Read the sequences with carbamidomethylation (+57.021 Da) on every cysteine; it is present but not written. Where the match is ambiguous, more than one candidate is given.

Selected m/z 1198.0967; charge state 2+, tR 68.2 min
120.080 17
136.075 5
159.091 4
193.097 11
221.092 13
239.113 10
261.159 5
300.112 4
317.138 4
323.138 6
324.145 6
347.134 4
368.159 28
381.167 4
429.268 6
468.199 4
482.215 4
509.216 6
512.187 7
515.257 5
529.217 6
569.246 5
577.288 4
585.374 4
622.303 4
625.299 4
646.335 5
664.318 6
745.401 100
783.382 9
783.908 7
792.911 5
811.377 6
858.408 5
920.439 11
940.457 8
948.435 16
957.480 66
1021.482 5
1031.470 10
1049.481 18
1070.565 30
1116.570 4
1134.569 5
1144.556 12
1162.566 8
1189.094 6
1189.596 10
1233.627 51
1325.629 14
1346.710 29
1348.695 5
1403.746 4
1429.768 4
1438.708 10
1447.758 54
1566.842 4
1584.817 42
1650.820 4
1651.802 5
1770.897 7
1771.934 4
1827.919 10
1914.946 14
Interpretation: GYFLSGWHTIYLPDCRPLTV
Probability correct: 0.99
Modifications: only the fixed ones
Chemical formula: C113H163N27O29S
Monoisotopic mass: 2394.1831 Da
Precursor error: -1.8 ppm
Intensity explained: 89%
Protein match: Ficolin-1 (FCN1, O00602)
Residues: 125-144
Neutral mass: 2394.179 Da
Residues the ladder does not order: G1-Y2, P13-D14, P17-V20
Peaks accounted for:
120.080 → immonium F
136.075 → immonium Y
159.091 → immonium W
193.097 → a(2)
221.092 → b(2)
239.113 → int(HT)
261.159 → int(FL)
317.138 → int(CR)
324.145 → int(WH)
368.159 → b(3)
381.167 → int(GWH)
429.268 → y(4)
468.199 → int(SGWH)
482.215 → int(GWHT)
515.257 → int(HTIY)
529.217 → int(PDCR)
585.374 → y(5)
625.299 → b(6)
745.401 → y(6)
783.382 → a(7)
783.908 → y(13)-H2O 2+
792.911 → y(13) 2+
811.377 → b(7)
920.439 → a(8)
940.457 → y(8)-NH3
948.435 → b(8)
957.480 → y(8)
1021.482 → a(9)
1031.470 → b(9)-H2O
1049.481 → b(9)
1070.565 → y(9)
1134.569 → a(10)
1144.556 → b(10)-H2O
1162.566 → b(10)
1189.094 → prec-H2O 2+
1189.596 → prec-H2O 2+ M+1
1233.627 → y(10)
1325.629 → b(11)
1346.710 → y(11)
1438.708 → b(12)
1447.758 → y(12)
1584.817 → y(13)
1770.897 → y(14)
1827.919 → y(15)
1914.946 → y(16)

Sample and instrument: The biological material was derived from Homo sapiens. These are HCD spectra.